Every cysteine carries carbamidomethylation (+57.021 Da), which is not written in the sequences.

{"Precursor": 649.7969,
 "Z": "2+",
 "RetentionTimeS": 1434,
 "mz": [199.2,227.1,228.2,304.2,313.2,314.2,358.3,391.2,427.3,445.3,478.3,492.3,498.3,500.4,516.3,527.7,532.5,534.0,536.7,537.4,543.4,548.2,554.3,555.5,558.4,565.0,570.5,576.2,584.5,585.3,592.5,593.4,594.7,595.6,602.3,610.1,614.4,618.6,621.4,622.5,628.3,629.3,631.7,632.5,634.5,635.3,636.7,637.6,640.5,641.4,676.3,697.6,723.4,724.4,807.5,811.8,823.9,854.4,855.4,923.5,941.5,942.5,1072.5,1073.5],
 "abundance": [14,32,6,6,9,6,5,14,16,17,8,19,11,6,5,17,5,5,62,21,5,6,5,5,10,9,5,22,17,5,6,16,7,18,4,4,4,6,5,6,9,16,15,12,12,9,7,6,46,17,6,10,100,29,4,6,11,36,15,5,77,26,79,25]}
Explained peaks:
y(2): 304.2
y(3): 391.2
y(4): 492.3
y(6): 723.4
y(7): 854.4
y(8): 941.5
y(9): 1072.5
y(9)^2+: 536.7
y(10)^2+: 593.4
b(2): 227.1
b(3): 358.3
b(4): 445.3
b(7): 807.5
y(8)-18: 923.5
y(10)-18^2+: 584.5
b(4)-18: 427.3
b(5)-18: 558.4
b(6)-18: 629.3
a(2): 199.2
parent-18^2+: 640.5
y(6) isotope: 724.4
y(7) isotope: 855.4
y(8) isotope: 942.5
y(9) isotope: 1073.5
Top candidate: ILMSMACTSER (confidence 0.99)
Formula: C51H91N15O18S3
Calculated monoisotopic mass: 1297.5829 Da
Intensity explained: 67%
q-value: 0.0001
Measured neutral mass: 1297.579 Da
Order taken from the database: A6-C7, E10-R11

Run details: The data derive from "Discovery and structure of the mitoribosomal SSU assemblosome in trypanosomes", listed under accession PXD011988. Organism(s): Trypanosoma brucei brucei TREU927. Sample conditions: strain: TREU927; material: affinity-purified mitoribosomal small subunit assembly intermediate. The digesting enzyme was trypsin. The instrument used was LTQ Orbitrap Elite. Fragments were measured at unit resolution, so match them within 0.5 m/z.